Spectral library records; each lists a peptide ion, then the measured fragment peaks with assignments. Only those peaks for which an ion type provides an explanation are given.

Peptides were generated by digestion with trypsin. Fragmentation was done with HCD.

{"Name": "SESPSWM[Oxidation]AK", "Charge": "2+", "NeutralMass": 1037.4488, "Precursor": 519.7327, "peakList": [[147.113,13,"y1"],[189.087,98,"a2"],[217.081,100,"b2"],[304.114,10,"b3"],[365.184,20,"y3"],[368.177,50,"y6^2"],[487.266,10,"y4-64"],[551.263,19,"y4"],[638.295,36,"y5"],[671.349,53,"y6-64"],[735.340,57,"y6"],[758.384,37,"y7-64"],[822.385,34,"y7"]]}
Est. probability: 99%

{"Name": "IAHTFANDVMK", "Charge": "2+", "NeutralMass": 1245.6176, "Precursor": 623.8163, "peakList": [[147.113,55,"y1"],[209.103,39,"internal AH"],[239.114,32,"internal HT"],[278.153,53,"y2"],[310.151,9,"internal AHT"],[322.187,55,"b3"],[377.223,25,"y3"],[423.234,21,"b4"],[448.181,9,"internal FAND"],[522.751,58,"y9-18^2"],[523.253,66,"y9-18^2 iso1"],[531.755,57,"y9^2"],[558.269,27,"y10-18^2"],[606.298,10,"y5"],[677.333,28,"y6"],[824.393,57,"y7"],[852.401,9,"b8-18"],[870.411,49,"b8"],[925.442,100,"y8"],[969.476,9,"b9"]]}
Est. probability: 99%

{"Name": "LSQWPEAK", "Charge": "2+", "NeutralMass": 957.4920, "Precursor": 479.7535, "peakList": [[147.113,64,"y1"],[159.091,31,"immonium W"],[173.128,55,"a2"],[201.123,39,"b2"],[218.150,40,"y2"],[298.140,25,"internal PEA"],[311.173,15,"b3-18"],[444.245,100,"y4"],[630.324,41,"y5"],[845.420,38,"y7"]]}
Est. probability: 99%